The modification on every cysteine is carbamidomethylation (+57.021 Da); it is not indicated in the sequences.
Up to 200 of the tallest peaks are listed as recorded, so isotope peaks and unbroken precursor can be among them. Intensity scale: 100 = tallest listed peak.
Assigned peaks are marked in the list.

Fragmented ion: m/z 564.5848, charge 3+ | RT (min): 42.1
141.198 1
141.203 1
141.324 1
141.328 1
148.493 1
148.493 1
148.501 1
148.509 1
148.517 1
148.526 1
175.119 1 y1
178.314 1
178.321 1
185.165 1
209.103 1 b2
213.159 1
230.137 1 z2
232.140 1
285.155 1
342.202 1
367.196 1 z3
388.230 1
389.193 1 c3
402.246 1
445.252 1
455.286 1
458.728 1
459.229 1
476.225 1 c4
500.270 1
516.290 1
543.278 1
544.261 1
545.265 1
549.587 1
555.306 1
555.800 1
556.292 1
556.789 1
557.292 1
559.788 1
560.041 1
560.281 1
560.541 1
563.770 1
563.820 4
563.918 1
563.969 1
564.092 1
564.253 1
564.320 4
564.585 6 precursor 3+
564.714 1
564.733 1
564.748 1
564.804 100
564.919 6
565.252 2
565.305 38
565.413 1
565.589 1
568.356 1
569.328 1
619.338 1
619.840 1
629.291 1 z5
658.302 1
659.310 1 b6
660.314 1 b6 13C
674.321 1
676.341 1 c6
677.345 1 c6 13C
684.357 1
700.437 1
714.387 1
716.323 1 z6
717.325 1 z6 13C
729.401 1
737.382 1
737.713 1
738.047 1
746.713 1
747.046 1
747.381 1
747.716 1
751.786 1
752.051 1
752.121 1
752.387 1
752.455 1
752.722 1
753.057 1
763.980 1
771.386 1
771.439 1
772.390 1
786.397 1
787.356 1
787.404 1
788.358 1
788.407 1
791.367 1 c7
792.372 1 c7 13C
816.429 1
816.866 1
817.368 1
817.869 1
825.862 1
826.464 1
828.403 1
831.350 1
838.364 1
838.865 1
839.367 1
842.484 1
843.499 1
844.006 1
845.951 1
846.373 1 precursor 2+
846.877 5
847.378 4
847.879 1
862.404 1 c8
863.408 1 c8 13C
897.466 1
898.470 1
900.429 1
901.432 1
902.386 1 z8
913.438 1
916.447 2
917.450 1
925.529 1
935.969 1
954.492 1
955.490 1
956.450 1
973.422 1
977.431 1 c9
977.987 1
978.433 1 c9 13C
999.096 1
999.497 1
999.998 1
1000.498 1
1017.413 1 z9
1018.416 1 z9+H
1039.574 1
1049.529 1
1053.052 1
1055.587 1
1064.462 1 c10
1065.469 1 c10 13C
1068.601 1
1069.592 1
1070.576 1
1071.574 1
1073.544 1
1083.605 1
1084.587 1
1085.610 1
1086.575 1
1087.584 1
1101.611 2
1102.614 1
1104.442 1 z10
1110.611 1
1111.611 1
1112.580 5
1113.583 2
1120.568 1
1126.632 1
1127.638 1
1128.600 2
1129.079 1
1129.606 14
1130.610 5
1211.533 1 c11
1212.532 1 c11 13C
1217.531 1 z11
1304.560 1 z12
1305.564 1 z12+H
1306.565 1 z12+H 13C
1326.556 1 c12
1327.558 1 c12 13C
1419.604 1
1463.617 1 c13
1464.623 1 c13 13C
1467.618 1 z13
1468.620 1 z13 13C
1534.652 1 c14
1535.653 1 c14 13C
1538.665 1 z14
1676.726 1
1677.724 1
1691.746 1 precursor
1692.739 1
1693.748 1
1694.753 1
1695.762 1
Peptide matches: {"HAYSISDADSFDHAR": "90%"}
Mods: none; Elemental formula: C72H102N22O26; Monoisotopic mass: 1690.7336 Da; Precursor error: -0.6 ppm; Explained intensity: 6%; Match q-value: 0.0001; Precursor neutral mass: 1690.733 Da; Residues whose order the peaks leave open: none
Further peaks fit a co-eluting peptide: IVELNDGGVGR, 2+, precursor 564.80. Ions: b2 213.159, y2 232.140, b3 342.202, y4 388.230, y5 445.252, b4 455.286, y6 560.281, b5 569.328, y7 674.321, b6 684.357, y8 787.404, b9 897.466, y9 916.447, b10 954.492

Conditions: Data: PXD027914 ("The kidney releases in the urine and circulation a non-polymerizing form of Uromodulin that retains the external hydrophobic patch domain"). Sample conditions: organism: Homo sapiens; method: Orbitrap Fusion Lumos, trypsin digest, EThcD. Digestion protease: trypsin. The spectra were recorded with EThcD fragmentation.